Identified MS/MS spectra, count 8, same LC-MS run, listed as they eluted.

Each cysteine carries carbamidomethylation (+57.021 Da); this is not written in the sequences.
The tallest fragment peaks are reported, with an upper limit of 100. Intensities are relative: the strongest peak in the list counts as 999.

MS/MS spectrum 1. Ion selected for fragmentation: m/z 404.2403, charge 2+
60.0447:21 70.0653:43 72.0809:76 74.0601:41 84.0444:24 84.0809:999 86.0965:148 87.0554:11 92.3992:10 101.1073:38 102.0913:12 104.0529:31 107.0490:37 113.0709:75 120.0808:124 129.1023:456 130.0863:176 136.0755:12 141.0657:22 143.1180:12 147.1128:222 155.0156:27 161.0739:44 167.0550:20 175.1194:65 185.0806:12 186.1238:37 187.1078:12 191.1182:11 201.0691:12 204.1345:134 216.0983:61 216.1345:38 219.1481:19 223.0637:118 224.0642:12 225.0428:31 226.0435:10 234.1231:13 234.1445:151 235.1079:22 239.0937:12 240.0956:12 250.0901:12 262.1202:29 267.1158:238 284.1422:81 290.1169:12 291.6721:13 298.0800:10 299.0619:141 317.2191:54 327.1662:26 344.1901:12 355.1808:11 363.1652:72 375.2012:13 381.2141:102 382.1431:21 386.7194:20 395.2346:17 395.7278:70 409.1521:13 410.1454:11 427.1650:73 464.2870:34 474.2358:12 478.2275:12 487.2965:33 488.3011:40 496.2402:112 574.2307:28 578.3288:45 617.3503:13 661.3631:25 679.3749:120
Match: KTNFLGK (99%)
Fragment assignments:
74.0601,imm. T
84.0809,imm. K-NH3
86.0965,imm. L/I
87.0554,imm. N
101.1073,a1+
120.0808,imm. F
129.1023,y1-H2O+
130.0863,y1-NH3+
147.1128,y1+
186.1238,y2-H2O+
187.1078,y2-NH3+
204.1345,y2+
317.2191,y3+
327.1662,b3-NH3+
344.1901,b3+
363.1652,int TNF
375.2012,int NFL
395.2346,precursor-H2O++
395.7278,precursor-NH3++
464.2870,y4+
474.2358,b4-NH3+
578.3288,y5+
661.3631,b6+
679.3749,y6+

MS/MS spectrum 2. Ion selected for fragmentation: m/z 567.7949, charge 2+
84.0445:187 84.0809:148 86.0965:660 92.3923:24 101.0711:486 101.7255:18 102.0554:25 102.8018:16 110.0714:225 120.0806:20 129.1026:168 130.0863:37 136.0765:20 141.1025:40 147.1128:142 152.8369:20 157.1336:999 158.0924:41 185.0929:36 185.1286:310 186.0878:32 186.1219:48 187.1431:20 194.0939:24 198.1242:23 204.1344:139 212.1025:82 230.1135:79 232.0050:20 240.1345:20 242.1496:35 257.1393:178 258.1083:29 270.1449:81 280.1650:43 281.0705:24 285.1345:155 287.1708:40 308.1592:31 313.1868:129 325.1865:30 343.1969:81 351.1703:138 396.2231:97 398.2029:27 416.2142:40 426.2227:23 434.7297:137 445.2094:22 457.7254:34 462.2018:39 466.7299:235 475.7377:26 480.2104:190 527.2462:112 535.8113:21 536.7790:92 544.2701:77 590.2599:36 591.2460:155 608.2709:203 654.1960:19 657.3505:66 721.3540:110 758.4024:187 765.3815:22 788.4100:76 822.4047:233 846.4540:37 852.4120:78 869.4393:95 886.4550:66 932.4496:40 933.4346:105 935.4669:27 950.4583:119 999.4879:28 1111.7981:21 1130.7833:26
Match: AIQTIQEM(ox)GK (99%)
Fragment assignments:
84.0445,imm. E-H2O
84.0809,imm. K-NH3
86.0965,imm. L/I
101.0711,imm. Q
102.0554,imm. E
129.1026,y1-H2O+
130.0863,y1-NH3+
147.1128,y1+
157.1336,a2+
185.1286,b2+
186.1219,y2-H2O+
204.1344,y2+
212.1025,int QT-H2O
230.1135,int QT
242.1496,int IQ
258.1083,int QE
287.1708,y3-CH4SO+
313.1868,b3+
325.1865,int IQT-H2O
343.1969,int IQT
351.1703,y3+
396.2231,b4-H2O+
416.2142,y4-CH4SO+
462.2018,y4-H2O+
466.7299,y8-H2O++
475.7377,y8++
480.2104,y4+
544.2701,y5-CH4SO+
590.2599,y5-H2O+
591.2460,y5-NH3+
608.2709,y5+
721.3540,y6+
758.4024,y7-CH4SO+
822.4047,y7+
932.4496,y8-H2O+
933.4346,y8-NH3+
950.4583,y8+

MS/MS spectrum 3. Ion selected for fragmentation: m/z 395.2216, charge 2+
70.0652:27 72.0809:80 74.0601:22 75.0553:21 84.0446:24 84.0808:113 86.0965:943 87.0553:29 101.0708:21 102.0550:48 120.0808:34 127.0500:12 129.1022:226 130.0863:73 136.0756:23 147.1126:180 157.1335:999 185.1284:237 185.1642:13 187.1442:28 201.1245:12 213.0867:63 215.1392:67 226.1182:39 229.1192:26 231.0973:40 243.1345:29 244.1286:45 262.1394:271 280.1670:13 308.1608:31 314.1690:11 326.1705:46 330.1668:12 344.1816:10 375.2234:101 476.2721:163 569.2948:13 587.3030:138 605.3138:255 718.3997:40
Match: ALETLDK (99%)
Fragment assignments:
74.0601,imm. T
84.0446,imm. E-H2O
84.0808,imm. K-NH3
86.0965,imm. L/I
102.0550,imm. E
129.1022,y1-H2O+
130.0863,y1-NH3+
147.1126,y1+
157.1335,a2+
185.1284,b2+
187.1442,int TL-CO
201.1245,int LD-CO
213.0867,int ET-H2O
215.1392,int TL
229.1192,int LD
231.0973,int ET
243.1345,int LE
244.1286,y2-H2O+
262.1394,y2+
314.1690,b3+
326.1705,int LET-H2O
330.1668,int TLD
344.1816,int LET
375.2234,y3+
476.2721,y4+
587.3030,y5-H2O+
605.3138,y5+
718.3997,y6+

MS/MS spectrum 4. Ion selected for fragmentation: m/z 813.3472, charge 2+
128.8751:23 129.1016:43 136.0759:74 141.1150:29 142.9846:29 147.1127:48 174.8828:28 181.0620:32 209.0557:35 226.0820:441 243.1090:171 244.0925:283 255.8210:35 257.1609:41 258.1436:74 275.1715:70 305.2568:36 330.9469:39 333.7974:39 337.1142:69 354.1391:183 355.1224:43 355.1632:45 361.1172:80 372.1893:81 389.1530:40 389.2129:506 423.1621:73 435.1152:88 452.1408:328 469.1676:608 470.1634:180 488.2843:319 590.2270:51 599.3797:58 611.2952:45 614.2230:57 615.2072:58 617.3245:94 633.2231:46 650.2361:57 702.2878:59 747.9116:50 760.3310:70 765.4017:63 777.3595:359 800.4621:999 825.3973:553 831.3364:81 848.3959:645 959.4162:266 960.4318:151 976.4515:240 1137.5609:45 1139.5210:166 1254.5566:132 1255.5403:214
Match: ENQDYQACEVNQK (99%)
Fragment assignments:
129.1016,y1-H2O+
136.0759,imm. Y
147.1127,y1+
226.0820,b2-H2O+
243.1090,int NQ
244.0925,b2+
257.1609,y2-H2O+
258.1436,y2-NH3+
275.1715,y2+
354.1391,b3-H2O+
355.1224,b3-NH3+
361.1172,int ACE
372.1893,y3-NH3+
389.2129,y3+
469.1676,b4-H2O+
488.2843,y4+
617.3245,y5+
633.2231,b5-NH3+
650.2361,b5+
760.3310,y6-NH3+
777.3595,y6+
831.3364,b7-H2O+
848.3959,y7+
959.4162,y8-NH3+
976.4515,y8+
1139.5210,y9+
1254.5566,y10+

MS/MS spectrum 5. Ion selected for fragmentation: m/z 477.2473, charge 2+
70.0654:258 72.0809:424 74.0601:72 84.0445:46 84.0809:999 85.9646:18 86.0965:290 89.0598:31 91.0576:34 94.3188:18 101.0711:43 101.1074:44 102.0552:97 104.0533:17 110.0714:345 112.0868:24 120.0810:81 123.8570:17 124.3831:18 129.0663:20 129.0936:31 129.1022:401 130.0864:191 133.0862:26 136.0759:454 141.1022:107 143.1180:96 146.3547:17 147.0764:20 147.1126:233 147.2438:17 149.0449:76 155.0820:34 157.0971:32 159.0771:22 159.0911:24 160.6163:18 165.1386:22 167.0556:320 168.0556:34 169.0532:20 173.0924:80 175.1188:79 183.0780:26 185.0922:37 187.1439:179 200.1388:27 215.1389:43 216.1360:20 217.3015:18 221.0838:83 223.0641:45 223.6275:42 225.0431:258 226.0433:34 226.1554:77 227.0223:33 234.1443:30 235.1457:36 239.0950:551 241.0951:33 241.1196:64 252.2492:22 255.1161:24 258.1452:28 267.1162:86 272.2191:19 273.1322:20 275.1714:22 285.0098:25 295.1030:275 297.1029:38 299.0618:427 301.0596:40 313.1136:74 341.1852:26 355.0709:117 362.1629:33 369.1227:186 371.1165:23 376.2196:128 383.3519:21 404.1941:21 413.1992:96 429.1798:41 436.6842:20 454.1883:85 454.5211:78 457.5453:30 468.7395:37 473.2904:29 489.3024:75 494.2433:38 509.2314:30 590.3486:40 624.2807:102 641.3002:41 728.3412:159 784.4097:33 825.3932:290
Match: KPSFTMSR (90%)
Fragment assignments:
70.0654,imm. P
74.0601,imm. T
84.0809,imm. K-NH3
101.1074,a1+
104.0533,imm. M
112.0868,imm. R-NH3
120.0810,imm. F
175.1188,y1+
226.1554,b2+
404.1941,y7-H2O++
413.1992,y7++
468.7395,precursor-NH3++
494.2433,y4+
624.2807,y5-NH3+
641.3002,y5+
728.3412,y6+
825.3932,y7+

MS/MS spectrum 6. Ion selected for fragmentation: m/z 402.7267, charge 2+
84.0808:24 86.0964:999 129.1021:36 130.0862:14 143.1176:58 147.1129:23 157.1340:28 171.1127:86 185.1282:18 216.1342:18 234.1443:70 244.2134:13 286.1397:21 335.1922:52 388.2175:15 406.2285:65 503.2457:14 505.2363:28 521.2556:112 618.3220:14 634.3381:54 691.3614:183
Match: LGIDATSK (99%)
From protein: Uncharacterized protein HP_0396 (HP_0396, O25157)
Fragment assignments:
84.0808,imm. K-NH3
86.0964,imm. L/I
129.1021,y1-H2O+
130.0862,y1-NH3+
143.1176,a2+
147.1129,y1+
171.1127,b2+
216.1342,y2-H2O+
234.1443,y2+
286.1397,int GID
335.1922,y3+
388.2175,y4-H2O+
406.2285,y4+
503.2457,y5-H2O+
521.2556,y5+
634.3381,y6+
691.3614,y7+

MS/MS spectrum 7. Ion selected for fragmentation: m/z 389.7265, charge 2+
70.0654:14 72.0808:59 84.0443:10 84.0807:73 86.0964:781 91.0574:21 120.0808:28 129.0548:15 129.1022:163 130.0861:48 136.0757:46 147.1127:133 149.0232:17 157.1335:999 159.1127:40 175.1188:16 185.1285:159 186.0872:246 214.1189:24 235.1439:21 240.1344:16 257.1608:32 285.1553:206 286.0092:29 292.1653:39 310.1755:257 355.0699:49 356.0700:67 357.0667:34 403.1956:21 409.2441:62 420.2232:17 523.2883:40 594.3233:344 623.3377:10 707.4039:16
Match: AIANVYK (99%)
From protein: Outer membrane protein assembly factor BamD (bamD, O25930)
Fragment assignments:
72.0808,imm. V
84.0807,imm. K-NH3
86.0964,imm. L/I
129.1022,y1-H2O+
130.0861,y1-NH3+
136.0757,imm. Y
147.1127,y1+
157.1335,a2+
185.1285,b2+
186.0872,int AN
214.1189,int NV
285.1553,int ANV
292.1653,y2-H2O+
310.1755,y2+
409.2441,y3+
523.2883,y4+
594.3233,y5+
707.4039,y6+

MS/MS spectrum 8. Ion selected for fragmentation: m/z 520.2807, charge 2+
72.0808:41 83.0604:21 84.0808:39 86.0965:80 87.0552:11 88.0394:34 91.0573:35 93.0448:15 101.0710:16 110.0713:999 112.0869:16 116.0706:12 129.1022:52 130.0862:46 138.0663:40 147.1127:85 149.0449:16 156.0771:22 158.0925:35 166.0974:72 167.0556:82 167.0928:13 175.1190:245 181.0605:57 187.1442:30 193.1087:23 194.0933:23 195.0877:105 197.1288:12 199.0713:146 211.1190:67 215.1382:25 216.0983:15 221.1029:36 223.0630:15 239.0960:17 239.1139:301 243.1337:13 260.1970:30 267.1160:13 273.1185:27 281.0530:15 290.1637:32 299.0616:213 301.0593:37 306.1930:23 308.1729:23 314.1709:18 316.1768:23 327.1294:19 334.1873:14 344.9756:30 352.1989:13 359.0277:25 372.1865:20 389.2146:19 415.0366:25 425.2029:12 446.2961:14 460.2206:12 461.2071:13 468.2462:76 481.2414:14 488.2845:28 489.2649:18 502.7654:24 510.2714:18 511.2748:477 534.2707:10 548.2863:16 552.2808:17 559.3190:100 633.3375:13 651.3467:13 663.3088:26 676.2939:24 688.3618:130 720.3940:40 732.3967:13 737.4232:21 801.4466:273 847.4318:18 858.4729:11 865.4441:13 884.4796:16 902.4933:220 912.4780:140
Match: HTIEAVVDR (99%)
From protein: UvrABC system protein A (uvrA, P56474)
Fragment assignments:
72.0808,imm. V
86.0965,imm. L/I
88.0394,imm. D
110.0713,imm. H
112.0869,imm. R-NH3
158.0925,y1-NH3+
175.1190,y1+
187.1442,int TI-CO
197.1288,int TI-H2O
211.1190,a2+
215.1382,int TI
221.1029,b2-H2O+
239.1139,b2+
243.1337,int IE
273.1185,y2-NH3+
314.1709,int IEA
334.1873,b3-H2O+
352.1989,b3+
372.1865,y3-NH3+
389.2146,y3+
481.2414,b4+
488.2845,y4+
511.2748,precursor-H2O++
534.2707,b5-H2O+
552.2808,b5+
559.3190,y5+
633.3375,b6-H2O+
651.3467,b6+
688.3618,y6+
732.3967,b7-H2O+
801.4466,y7+
847.4318,b8-H2O+
865.4441,b8+
884.4796,y8-H2O+
902.4933,y8+

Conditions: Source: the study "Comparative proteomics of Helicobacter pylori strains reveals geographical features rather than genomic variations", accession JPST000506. The study profiles the whole proteomes of 7 Helicobacter pylori strains by LC-MS/MS. It searches the data against a non-redundant tryptic peptide database built from 52 sequenced H. pylori genomes, so that strains without a sequenced genome can also be analysed. Strains are clustered by proteome profile and compared with genome-based clustering, and phosphorylation sites are identified. Sample conditions: organism: Helicobacter pylori. Peptides were produced with trypsin as the protease.